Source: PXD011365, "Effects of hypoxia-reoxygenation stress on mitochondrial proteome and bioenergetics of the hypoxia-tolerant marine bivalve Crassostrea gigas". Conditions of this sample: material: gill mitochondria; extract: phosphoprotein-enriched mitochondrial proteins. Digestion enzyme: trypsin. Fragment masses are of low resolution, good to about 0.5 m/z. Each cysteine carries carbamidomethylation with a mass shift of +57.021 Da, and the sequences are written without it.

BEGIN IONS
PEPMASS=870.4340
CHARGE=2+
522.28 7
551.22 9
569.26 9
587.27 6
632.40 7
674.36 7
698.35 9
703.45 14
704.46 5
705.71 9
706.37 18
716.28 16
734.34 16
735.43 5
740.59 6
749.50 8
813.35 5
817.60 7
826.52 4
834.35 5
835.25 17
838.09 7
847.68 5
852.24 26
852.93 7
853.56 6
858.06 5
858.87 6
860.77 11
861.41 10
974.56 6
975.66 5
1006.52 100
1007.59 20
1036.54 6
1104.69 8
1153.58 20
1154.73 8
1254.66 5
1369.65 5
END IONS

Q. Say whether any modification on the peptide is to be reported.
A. None.

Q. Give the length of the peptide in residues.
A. 15 residues.

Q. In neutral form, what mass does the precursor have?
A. Applying (m/z − 1.00728) × 2 yields 1738.853 Da.

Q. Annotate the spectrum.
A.
522.28: y4
1006.52: y9
1153.58: y10
1254.66: y11
1369.65: y12
749.50: y13++
587.27: b5
734.34: b6
569.26: b5-H2O
716.28: b6-H2O
813.35: b7-H2O
706.37: a6
861.41: parent-H2O++
1007.59: y9 iso1
1154.73: y10 iso1

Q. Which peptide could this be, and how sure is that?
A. EIQDTFPSSNVFVTR - confident, 99%

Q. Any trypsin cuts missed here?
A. None.

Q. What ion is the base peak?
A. m/z 1006.52, ion y9, the last 9 residues (PSSNVFVTR), charge 1+.